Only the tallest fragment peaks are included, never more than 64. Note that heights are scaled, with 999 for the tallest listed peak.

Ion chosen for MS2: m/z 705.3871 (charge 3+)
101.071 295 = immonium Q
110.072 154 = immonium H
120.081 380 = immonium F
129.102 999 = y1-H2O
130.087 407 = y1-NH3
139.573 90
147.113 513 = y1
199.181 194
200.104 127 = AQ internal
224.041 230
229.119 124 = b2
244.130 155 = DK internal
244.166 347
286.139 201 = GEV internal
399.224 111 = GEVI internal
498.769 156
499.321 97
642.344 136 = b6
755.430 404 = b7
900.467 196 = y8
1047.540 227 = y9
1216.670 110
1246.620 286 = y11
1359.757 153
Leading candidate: LDKGEVIIAQFTE[+14.0157]HTSAIK, 0.35

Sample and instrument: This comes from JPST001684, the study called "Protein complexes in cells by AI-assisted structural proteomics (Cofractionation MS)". Origin (species): Bacillus subtilis subsp. subtilis str. 168. Recorded for this sample: strain: 168. Peptides were generated by digestion with trypsin. Acquisition was done on Q Exactive.